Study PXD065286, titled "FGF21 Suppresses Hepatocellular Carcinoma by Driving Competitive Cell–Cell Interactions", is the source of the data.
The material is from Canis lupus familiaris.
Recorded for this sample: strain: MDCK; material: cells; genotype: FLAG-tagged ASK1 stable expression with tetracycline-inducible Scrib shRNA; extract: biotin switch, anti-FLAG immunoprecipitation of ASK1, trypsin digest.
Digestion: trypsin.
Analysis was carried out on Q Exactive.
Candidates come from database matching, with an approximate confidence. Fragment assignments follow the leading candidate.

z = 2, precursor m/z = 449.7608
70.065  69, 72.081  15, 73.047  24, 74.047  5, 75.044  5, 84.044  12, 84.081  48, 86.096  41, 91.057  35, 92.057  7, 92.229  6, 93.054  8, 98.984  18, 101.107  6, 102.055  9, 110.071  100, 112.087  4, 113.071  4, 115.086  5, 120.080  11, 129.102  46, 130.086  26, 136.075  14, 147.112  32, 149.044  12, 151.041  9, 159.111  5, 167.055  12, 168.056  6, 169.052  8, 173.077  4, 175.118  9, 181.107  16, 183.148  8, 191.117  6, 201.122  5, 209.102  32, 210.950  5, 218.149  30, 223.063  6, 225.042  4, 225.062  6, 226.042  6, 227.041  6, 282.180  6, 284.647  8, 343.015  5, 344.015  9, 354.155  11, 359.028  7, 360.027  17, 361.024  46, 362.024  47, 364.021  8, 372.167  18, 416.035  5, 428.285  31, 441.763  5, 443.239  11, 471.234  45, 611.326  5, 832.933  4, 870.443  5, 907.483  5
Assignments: 70.07 = Imm-P | 72.08 = Imm-V | 84.08 = Imm-K-NH3 | 86.10 = Imm-L/I | 101.11 = Imm-K | 110.07 = Imm-H | 129.10 = y1-H2O | 130.09 = y1-NH3 | 136.08 = Imm-Y | 147.11 = y1 | 181.11 = a2 | 201.12 = y2-NH3 | 209.10 = b2 | 218.15 = y2 | 282.18 = internal PIA | 284.65 = b5++ | 354.16 = b3-H2O | 372.17 = b3 | 428.29 = y4 | 443.24 = a4 | 471.23 = b4
Potential peptides:
  HAYVPIAK [0.99]
Elemental formula: C43H67N11O10
Monoisotopic mass: 897.5072 Da
Precursor error: -0.2 ppm
Share of listed intensity explained: 58%
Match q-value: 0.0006
Source protein: Transmembrane glycoprotein NMB (LOC119868892, A0A8C0PKR3)
Residues: 258-265
Taxon: Canis lupus
Order taken from the database: H1-A2